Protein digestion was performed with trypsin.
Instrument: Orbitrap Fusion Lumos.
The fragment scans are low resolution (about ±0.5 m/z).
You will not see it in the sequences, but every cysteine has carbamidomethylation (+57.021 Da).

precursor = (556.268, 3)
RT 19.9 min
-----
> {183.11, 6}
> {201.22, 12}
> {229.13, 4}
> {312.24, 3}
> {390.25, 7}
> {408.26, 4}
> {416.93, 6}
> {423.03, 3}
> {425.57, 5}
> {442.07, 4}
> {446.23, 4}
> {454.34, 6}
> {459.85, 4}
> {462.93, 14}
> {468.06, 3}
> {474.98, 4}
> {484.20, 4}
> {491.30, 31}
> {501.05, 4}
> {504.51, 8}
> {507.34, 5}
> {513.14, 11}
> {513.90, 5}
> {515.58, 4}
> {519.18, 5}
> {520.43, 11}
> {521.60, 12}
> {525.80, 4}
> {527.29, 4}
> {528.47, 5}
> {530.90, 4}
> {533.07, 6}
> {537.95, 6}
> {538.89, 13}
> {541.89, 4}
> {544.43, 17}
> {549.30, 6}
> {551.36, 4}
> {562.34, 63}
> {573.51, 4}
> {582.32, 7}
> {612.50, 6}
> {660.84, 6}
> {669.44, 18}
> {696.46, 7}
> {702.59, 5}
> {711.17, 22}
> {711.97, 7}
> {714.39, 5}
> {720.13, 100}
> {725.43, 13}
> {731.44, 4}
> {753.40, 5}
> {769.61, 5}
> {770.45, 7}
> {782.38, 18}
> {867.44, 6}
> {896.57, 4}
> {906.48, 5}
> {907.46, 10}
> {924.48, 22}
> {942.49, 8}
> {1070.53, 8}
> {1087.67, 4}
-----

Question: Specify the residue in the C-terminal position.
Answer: R = arginine.

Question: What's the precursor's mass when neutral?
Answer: The m/z less the proton mass (1.00728), all multiplied by 3, is 1665.782 Da.

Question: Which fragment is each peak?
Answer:
720.13 y13^2
562.34 y5
491.30 y4
924.48 b9-18
711.17 y13-18^2
669.44 y12^2
782.38 y7
544.43 b10-18^2
462.93 b9-18^2
725.43 y6
201.22 a2
942.49 b9
582.32 b5-18
390.25 y3
867.44 b8-18
612.50 y11^2
714.39 b6
753.40 b7-18
769.61 y14^2
896.57 y8
229.13 b2
312.24 b3-18

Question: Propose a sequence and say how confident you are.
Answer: EVTNRNGNGYATNTR
How sure: firm, 99%
Also possible: nothing close

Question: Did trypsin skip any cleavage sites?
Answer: 1 skipped, after R5.

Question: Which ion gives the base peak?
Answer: The ion observed at m/z 720.13 is y13^2. It represents the last 13 residues (TNRNGNGYATNTR), charge 2+.

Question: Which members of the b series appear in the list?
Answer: b2, b6 and b9.